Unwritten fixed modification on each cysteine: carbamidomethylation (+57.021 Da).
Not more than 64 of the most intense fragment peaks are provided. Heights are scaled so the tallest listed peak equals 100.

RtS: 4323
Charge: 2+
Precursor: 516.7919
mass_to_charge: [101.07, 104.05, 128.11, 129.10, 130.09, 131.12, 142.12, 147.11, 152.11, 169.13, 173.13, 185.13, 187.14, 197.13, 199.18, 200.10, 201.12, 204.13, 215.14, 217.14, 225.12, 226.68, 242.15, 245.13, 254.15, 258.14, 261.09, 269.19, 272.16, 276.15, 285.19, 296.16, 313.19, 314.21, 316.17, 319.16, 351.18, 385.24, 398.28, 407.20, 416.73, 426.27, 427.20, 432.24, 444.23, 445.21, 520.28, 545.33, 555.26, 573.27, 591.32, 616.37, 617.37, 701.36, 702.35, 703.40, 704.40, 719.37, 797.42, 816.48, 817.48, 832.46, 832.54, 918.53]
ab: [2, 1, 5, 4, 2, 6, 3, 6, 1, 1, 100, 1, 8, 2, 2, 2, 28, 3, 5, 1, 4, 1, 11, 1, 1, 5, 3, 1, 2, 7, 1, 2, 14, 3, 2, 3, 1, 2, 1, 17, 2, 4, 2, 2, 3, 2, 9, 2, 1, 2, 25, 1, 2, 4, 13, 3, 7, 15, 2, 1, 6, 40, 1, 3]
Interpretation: SILQAIMEK
Assignment confidence: 99%
Close rivals: none in contention
Modifications: none
Chemical formula: C45H81N11O14S
Monoisotopic mass: 1031.5685 Da
Mass error: +0.7 ppm
Share of listed intensity explained: 79%
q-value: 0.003
Labelled peaks: 101.07: Q immonium; 104.05: M immonium; 129.10: y1-H2O; 130.09: y1-NH3; 147.11: y1; 173.13: a2; 185.13: internal AI; 200.10: internal QA; 201.12: b2; 217.14: internal IM-CO; 242.15: internal LQ; 245.13: internal IM; 258.14: y2-H2O; 261.09: internal ME; 276.15: y2; 296.16: y5^2+; 313.19: internal LQA; 314.21: b3; 316.17: internal AIM; 351.18: y6-H2O^2+; 407.20: y3; 416.73: y7^2+; 426.27: internal ILQA; 444.23: internal QAIM; 445.21: internal AIME; 520.28: y4; 591.32: y5; 701.36: y6-H2O; 702.35: y6-NH3; 719.37: y6; 832.46: y7

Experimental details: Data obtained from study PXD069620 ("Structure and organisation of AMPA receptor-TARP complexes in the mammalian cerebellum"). The sample analysed here came from Sus scrofa domesticus. Synaptosomes were solubilised in digitonin or LMNG, with optional anti-GluA2 pre-depletion, then GluA4 complexes were purified by nanobody. Eluates were reduced, alkylated and trypsin-digested, then desalted on stage tips. Nano-LC C18 Q Exactive Plus DDA top15; MaxQuant LFQ/iBAQ. Conditions of this sample: material: cerebellar synaptosome AMPA receptor complexes; treatment: GluA4 nanobody (Nb74) pull-down. Cleaved with trypsin. Measured on Q Exactive Plus (HCD).